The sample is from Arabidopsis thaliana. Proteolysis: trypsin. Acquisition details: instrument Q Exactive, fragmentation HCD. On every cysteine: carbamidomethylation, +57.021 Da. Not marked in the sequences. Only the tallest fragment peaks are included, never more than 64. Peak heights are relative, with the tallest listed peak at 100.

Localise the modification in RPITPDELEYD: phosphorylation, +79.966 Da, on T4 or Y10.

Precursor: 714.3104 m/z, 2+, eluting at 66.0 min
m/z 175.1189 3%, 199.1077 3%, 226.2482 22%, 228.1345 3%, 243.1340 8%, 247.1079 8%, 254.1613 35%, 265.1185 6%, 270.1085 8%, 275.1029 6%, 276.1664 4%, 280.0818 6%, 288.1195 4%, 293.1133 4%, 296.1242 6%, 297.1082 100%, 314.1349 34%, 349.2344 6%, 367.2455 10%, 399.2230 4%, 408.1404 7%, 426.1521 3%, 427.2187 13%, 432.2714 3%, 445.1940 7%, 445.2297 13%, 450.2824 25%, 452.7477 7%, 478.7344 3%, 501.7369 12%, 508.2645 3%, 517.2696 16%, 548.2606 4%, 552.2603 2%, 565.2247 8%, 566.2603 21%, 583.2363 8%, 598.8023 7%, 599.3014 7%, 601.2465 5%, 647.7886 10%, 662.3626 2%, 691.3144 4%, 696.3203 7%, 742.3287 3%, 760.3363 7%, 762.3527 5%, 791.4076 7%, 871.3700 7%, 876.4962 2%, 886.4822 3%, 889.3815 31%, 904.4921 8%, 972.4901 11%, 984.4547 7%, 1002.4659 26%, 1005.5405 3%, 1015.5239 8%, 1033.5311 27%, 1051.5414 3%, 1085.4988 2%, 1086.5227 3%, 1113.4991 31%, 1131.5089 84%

With the modification at T4, the peptide reads RPIT[+79.9663]PDELEYD. Ion evidence (y2 at 297.1082, b7 at 889.3815 and b9 at 1131.5089) fits T4, not Y10.

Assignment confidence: 0.99
Peak identities: 297.1082: y2, 426.1521: y3, 254.1613: b2, 367.2455: b3, 548.2606: b4, 760.3363: b6, 889.3815: b7, 445.1940: b7^2+, 1002.4659: b8, 501.7369: b8^2+, 1131.5089: b9, 566.2603: b9^2+, 647.7886: b10^2+, 408.1404: y3-H2O, 349.2344: b3-H2O, 450.2824: b4-H3PO4, 662.3626: b6-H3PO4, 742.3287: b6-H2O, 791.4076: b7-H3PO4, 871.3700: b7-H2O, 904.4921: b8-H3PO4, 984.4547: b8-H2O, 452.7477: b8-H3PO4^2+, 1033.5311: b9-H3PO4, 1113.4991: b9-H2O, 517.2696: b9-H3PO4^2+, 598.8023: b10-H3PO4^2+, 243.1340: int. EL, 265.1185: int. EY-CO, 275.1029: int. EY-H2O, 293.1133: int. EY, 599.3014: b10-H3PO4^2+ M+1